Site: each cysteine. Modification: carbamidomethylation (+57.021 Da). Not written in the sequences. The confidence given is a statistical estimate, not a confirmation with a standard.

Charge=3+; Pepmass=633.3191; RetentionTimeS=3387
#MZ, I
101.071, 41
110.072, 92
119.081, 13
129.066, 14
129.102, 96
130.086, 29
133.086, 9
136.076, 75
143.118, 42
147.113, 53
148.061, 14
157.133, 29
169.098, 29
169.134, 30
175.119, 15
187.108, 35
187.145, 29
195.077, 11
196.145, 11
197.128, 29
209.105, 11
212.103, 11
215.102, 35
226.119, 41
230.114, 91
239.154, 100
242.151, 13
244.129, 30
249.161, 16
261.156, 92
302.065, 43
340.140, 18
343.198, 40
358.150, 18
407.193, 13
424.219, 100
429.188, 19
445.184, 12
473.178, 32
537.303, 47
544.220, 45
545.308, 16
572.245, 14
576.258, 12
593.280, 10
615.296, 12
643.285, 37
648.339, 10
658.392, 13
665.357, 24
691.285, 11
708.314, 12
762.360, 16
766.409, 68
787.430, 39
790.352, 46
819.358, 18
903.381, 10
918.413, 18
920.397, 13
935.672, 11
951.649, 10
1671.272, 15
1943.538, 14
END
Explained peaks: imm(Q) (101.071); imm(H) (110.072); y1-18 (129.102); y1-17 (130.086); imm(Y) (136.076); y1 (147.113); a2 (187.108); int. HA (209.105); int. QT-18 (212.103); b2 (215.102); int. QT (230.114); int. QI (242.151); a3 (244.129); y2 (261.156); int. QTL (343.198); int. GYH (358.150); y3-17 (407.193); y3 (424.219); int. GYHA (429.188); int. DGYH (473.178); y4 (537.303); b5 (572.245); b6 (643.285); y5-17 (648.339); y5 (665.357); a7 (762.360); y6 (766.409); b7 (790.352); b8 (918.413)
Hits:
1. VDGYHAFQTLTQIYNK - 99%
Elemental formula: C87H128N22O26; Error: -0.8 ppm; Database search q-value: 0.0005; Protein match: UDP-glucose:glycoprotein glucosyltransferase 1 (Uggt1, Q6P5E4); Residues: 562-577; Species: Mus musculus; Measured neutral mass: 1896.935 Da; Termini: one end was not made by the enzyme; Residues the ladder does not order: V1-D2, G3-H5, T9-L10

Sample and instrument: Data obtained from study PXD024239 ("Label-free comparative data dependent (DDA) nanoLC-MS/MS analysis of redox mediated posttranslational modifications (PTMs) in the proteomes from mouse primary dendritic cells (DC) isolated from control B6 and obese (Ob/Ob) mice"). Organism of origin: Mus musculus. The proteins had been digested by trypsin. Run on Q Exactive HF.